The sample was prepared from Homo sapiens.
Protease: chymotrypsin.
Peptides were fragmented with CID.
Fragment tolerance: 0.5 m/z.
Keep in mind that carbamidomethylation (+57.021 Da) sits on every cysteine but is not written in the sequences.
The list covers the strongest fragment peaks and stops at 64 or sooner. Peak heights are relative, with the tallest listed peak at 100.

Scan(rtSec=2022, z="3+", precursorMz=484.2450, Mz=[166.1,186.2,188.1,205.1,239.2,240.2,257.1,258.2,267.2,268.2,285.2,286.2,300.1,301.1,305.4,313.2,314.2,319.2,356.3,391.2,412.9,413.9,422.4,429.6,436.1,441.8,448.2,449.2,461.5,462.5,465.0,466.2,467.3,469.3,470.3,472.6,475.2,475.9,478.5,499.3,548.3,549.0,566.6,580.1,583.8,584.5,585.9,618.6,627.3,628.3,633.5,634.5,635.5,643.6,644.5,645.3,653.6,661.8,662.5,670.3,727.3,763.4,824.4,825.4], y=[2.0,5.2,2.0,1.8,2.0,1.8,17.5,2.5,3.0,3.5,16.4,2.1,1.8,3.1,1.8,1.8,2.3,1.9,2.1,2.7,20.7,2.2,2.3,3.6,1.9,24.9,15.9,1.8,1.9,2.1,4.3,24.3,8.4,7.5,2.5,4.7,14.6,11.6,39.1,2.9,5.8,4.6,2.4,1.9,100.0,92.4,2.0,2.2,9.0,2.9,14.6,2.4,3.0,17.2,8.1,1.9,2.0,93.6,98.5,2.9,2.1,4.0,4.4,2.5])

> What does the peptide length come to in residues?
It has 14 residues.

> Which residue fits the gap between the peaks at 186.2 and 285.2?
The interval measures 99.0 and matches valine (V), residue mass 99.1.

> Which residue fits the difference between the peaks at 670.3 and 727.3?
The difference is 57.0, which corresponds to glycine (G), residue mass 57.0.

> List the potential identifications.
#1 GAGVARDPGFRSNF, firm

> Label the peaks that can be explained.
166.1 → y1
186.2 → b3
257.1 → a4 or b6++
267.2 → b4-H2O
285.2 → b4
314.2 → b7++
356.3 → b5
412.9 → y7++
441.8 → y12+++
465.0 → b10++
478.5 → prec-H2O+++
548.3 → y9++
583.8 → y10++
627.3 → b7
628.3 → b7 13C
633.5 → y11++
643.6 → b13++
661.8 → y12++
670.3 → y5
727.3 → y6
824.4 → y7
825.4 → y7 13C

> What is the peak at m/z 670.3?
m/z 670.3 is y5: the last 5 residues (FRSNF), charge 1+.